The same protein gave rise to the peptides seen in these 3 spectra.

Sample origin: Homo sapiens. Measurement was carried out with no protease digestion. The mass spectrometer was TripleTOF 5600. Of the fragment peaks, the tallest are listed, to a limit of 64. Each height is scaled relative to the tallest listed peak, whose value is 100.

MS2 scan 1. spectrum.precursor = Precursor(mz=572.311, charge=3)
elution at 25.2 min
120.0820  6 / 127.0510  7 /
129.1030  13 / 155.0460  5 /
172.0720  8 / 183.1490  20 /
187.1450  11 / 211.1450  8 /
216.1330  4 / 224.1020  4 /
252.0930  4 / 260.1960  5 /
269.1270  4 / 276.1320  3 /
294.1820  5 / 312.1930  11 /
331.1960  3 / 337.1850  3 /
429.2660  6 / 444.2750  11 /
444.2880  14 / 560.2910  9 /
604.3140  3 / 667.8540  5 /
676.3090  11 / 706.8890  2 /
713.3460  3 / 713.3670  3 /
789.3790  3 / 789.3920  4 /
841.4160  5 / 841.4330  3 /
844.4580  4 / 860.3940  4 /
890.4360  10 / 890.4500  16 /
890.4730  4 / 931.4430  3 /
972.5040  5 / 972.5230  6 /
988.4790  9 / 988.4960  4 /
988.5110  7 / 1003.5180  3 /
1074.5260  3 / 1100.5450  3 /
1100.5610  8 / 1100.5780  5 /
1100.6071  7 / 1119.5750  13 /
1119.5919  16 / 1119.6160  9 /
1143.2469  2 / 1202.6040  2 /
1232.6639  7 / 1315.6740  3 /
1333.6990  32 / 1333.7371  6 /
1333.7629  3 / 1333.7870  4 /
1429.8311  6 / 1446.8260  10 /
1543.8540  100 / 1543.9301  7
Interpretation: GNPITIFQERDPSKI (confident)
Annotation:
120.0820 → imm F
155.0460 → b2-NH3
172.0720 → b2
183.1490 → internal-PI-CO
211.1450 → internal-PI
216.1330 → internal-SK
252.0930 → b3-NH3
260.1960 → y2
269.1270 → b3
276.1320 → internal-FQ
294.1820 → internal-PIT-H2O
312.1930 → internal-PIT
444.2880 → y4
560.2910 → y9++
844.4580 → y7
972.5040 → y8
1119.5750 → y9
1232.6639 → y10
1315.6740 → y11-H2O
1333.6990 → y11
1446.8260 → y12
1543.8540 → y13

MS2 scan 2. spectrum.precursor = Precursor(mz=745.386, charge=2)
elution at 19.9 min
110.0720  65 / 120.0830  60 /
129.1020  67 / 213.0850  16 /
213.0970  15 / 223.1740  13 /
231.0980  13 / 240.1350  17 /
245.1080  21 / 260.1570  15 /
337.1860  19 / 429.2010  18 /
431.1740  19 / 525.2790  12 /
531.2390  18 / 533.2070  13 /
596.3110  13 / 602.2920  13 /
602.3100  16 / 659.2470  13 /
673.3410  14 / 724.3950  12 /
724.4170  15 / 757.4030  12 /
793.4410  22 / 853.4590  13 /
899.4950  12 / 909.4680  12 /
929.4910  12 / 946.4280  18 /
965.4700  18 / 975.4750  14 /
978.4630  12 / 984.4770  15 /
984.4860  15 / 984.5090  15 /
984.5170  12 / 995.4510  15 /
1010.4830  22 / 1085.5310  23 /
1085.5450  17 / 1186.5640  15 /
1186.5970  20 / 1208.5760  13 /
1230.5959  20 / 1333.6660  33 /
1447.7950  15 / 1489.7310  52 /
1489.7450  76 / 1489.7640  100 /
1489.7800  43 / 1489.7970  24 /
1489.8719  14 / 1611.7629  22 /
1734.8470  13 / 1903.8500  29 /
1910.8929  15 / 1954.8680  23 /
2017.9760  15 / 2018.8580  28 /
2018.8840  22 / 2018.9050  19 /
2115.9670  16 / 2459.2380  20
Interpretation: GVFTTMEKAGAHLQ (confident)
Annotation:
110.0720 → imm H
120.0830 → imm F
129.1020 → a2
260.1570 → y2
525.2790 → y5
596.3110 → y6
724.4170 → y7
853.4590 → y8
965.4700 → b9
984.4860 → y9
1085.5450 → y10
1186.5970 → y11
1230.5959 → b12
1333.6660 → y12
1489.7450 → precursor

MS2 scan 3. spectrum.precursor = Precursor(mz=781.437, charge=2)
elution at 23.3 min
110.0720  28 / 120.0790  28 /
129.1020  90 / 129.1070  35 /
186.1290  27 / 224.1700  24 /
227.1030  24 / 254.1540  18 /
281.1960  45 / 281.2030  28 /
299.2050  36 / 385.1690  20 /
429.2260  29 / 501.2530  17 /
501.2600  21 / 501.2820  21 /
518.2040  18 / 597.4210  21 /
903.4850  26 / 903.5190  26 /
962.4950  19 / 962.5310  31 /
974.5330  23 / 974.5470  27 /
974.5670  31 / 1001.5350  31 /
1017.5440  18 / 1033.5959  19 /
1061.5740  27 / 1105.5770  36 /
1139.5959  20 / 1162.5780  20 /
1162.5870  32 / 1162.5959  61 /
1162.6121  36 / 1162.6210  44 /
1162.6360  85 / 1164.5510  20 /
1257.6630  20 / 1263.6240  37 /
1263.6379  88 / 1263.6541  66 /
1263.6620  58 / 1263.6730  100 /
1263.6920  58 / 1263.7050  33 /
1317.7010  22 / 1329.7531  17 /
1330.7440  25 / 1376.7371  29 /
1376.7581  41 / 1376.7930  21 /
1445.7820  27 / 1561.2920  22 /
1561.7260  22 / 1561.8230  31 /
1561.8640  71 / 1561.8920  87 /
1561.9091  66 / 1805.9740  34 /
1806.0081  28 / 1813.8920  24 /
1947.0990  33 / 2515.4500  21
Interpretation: GKLTGMAFRVPTANV (confident)
Annotation:
120.0790 → imm F
186.1290 → b2
281.1960 → b3-H2O
299.2050 → b3
501.2600 → y5
903.5190 → y8
962.5310 → b9
974.5470 → y9
1033.5959 → a10
1061.5740 → b10
1105.5770 → y10
1162.5959 → y11
1263.6541 → y12
1330.7440 → b13
1376.7371 → y13
1561.8640 → precursor

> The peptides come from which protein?
Glyceraldehyde-3-phosphate dehydrogenase (GAPDH, P04406).

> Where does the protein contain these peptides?
GNPITIFQERDPSKI (71-85), GVFTTMEKAGAHLQ (100-113), GKLTGMAFRVPTANV (226-240).

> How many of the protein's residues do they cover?
They account for 44 of the protein's 335 residues (13%).